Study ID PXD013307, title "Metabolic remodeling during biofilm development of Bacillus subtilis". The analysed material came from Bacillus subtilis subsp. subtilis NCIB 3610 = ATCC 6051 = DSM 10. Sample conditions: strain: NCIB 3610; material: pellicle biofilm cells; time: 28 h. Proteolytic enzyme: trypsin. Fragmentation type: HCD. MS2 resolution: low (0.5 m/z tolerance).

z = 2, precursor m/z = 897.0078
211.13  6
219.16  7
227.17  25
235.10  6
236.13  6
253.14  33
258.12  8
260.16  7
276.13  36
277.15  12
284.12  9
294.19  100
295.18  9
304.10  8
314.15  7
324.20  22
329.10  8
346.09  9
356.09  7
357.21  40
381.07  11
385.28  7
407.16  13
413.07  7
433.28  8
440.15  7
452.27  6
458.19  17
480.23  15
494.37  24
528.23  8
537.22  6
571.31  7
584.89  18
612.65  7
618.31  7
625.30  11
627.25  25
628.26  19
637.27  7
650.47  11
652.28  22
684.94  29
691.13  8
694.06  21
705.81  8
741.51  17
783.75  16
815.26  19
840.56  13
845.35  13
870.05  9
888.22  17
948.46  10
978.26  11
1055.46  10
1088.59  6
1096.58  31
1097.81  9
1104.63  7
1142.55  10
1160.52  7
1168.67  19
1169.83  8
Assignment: LLGEFERPLLMSIFK - secure
PTMs: none | Molecular formula: C85H137N19O21S | Theoretical neutral mass: 1791.9957 Da | Precursor error: +3.0 ppm | Matched intensity: 41% | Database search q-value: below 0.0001 | Taxon: Bacillus subtilis | Observed mass: 1792.001 Da | Stretches of unproven order: F5-E6, P8-L9, F14-K15
Peak annotations: 294.19 y2, 407.16 y3, 494.37 y4, 625.30 y5, 948.46 y8, 1104.63 y9, 691.13 y11^2, 840.56 y14^2, 227.17 b2, 284.12 b3, 845.35 b7, 1055.46 b9, 1168.67 b10, 584.89 b10^2, 650.47 b11^2, 694.06 b12^2, 276.13 y2-H2O, 385.28 a4, 888.22 p-H2O^2, 1169.83 b10 isotope